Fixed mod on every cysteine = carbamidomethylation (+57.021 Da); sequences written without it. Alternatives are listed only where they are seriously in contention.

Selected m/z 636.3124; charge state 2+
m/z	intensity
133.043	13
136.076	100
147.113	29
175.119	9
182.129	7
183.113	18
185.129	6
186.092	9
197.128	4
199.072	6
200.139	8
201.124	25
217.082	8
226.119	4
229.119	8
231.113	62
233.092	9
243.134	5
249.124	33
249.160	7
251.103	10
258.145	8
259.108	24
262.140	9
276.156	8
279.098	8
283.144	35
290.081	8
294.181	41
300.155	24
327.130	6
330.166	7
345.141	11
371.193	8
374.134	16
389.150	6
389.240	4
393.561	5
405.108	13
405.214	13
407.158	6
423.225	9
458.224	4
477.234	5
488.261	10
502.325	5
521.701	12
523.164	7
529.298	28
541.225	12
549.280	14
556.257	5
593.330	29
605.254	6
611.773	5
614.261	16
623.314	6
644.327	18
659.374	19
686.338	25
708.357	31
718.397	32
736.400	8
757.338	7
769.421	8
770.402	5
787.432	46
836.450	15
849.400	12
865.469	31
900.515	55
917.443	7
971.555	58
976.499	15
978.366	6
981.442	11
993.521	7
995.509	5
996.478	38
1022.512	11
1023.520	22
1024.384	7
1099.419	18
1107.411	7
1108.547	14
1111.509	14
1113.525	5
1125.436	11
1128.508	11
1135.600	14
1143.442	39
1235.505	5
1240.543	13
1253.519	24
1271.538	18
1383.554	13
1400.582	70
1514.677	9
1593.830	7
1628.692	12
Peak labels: y(1) +K at 147.113 | y(2) +E at 276.156 | y(3) +I at 389.240 | y(4) +L at 502.325 | y(6) +SE at 718.397 | y(7) +F at 865.469 | y(8) +Q at 993.521 | y(9) +D at 1108.547 | b(2) +YD at 279.098 | b(3) +Q at 407.158 | b(8) at 996.478 | y(2)-H2O at 258.145 | y(8)-NH3 at 976.499 | y(8)-H2O++ at 488.261 | b(3)-H2O at 389.150 | a(2) at 251.103 | int. SEL at 330.166 | int. FSEL at 477.234 | imm(Y) at 136.076
Top candidate: YDQFSELIEK
Reliability: 99%
Alternative assignments: none in contention
Mods: none
Molecular formula: C58H86N12O20
Mass error: +1.7 ppm
Bond coverage: 8 of 9
Precursor neutral mass: 1270.610 Da
Order not fixed by the main ion series: S5-E6
Further peaks fit a co-eluting peptide: EFDLCEDCKDGIEFK (3+, m/z 635.61): y(2) at 294.181 | y(3) at 423.225 | y(5) at 593.330 | y(6) at 708.357 | y(7) at 836.450 | y(9) at 1111.509 | y(11) at 1400.582 | y(13) at 1628.692

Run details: Digestion was done with trypsin. Instrument of acquisition: Q Exactive.